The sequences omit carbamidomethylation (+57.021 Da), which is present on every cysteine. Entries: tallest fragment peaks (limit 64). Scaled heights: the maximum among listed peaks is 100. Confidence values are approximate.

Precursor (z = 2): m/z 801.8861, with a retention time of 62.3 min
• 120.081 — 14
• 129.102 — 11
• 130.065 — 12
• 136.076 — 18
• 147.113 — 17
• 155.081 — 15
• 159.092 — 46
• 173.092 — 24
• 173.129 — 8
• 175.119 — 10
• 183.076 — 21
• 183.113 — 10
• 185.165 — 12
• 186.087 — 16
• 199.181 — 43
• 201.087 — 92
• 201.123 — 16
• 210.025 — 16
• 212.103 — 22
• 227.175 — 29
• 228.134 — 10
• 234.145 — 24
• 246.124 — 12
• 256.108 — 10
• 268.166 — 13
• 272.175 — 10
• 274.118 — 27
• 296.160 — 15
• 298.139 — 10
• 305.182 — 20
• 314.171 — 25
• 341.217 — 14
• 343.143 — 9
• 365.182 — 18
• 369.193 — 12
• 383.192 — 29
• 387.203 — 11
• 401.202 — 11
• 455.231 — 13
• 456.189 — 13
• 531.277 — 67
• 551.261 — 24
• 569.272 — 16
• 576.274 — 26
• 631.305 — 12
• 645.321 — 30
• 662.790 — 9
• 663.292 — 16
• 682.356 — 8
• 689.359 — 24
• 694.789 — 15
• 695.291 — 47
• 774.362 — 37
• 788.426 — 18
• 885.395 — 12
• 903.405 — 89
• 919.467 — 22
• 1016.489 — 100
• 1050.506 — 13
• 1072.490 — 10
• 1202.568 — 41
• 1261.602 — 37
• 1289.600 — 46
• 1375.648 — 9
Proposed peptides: {"EALSWLEENPEASK": "almost certain"}
Modifications: none; Molecular formula: C70H107N17O26; Explained intensity: 63%; From protein: Heat shock protein 70 (PLOB_00027169, A0ABN8NR40); Residues: 576-589; Organism: Porites lobata; Precursor neutral mass: 1601.758 Da
What each peak is:
• 120.081 — 14 (?)
• 129.102 — 11 (y1-H2O)
• 130.065 — 12 (?)
• 136.076 — 18 (?)
• 147.113 — 17 (y1)
• 155.081 — 15 (?)
• 159.092 — 46 (immonium W)
• 173.092 — 24 (a2)
• 173.129 — 8 (int LS-CO)
• 175.119 — 10 (?)
• 183.076 — 21 (b2-H2O)
• 183.113 — 10 (int LS-H2O)
• 185.165 — 12 (?)
• 186.087 — 16 (?)
• 199.181 — 43 (?)
• 201.087 — 92 (b2)
• 201.123 — 16 (int LS)
• 210.025 — 16 (?)
• 212.103 — 22 (int NP)
• 227.175 — 29 (?)
• 228.134 — 10 (?)
• 234.145 — 24 (y2)
• 246.124 — 12 (int SW-CO)
• 256.108 — 10 (int SW-H2O)
• 268.166 — 13 (?)
• 272.175 — 10 (?)
• 274.118 — 27 (int SW)
• 296.160 — 15 (b3-H2O)
• 298.139 — 10 (int PEA)
• 305.182 — 20 (y3)
• 314.171 — 25 (b3)
• 341.217 — 14 (?)
• 343.143 — 9 (?)
• 365.182 — 18 (?)
• 369.193 — 12 (int LSW-H2O)
• 383.192 — 29 (b4-H2O)
• 387.203 — 11 (int LSW)
• 401.202 — 11 (b4)
• 455.231 — 13 (?)
• 456.189 — 13 (?)
• 531.277 — 67 (y5)
• 551.261 — 24 (?)
• 569.272 — 16 (b5-H2O)
• 576.274 — 26 (?)
• 631.305 — 12 (?)
• 645.321 — 30 (y6)
• 662.790 — 9 (?)
• 663.292 — 16 (?)
• 682.356 — 8 (b6-H2O)
• 689.359 — 24 (?)
• 694.789 — 15 (?)
• 695.291 — 47 (?)
• 774.362 — 37 (y7)
• 788.426 — 18 (?)
• 885.395 — 12 (y8-H2O)
• 903.405 — 89 (y8)
• 919.467 — 22 (?)
• 1016.489 — 100 (y9)
• 1050.506 — 13 (?)
• 1072.490 — 10 (b9)
• 1202.568 — 41 (y10)
• 1261.602 — 37 (?)
• 1289.600 — 46 (y11)
• 1375.648 — 9 (?)

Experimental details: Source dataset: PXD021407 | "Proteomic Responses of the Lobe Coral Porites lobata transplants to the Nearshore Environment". The sample was prepared from Porites lobata. Experimental condition: material: coral fragment; extract: host S9 post-mitochondrial protein fraction, tryptic digest. The peptides result from digestion with trypsin. Fragmentation was carried out by HCD, with Q Exactive as the instrument.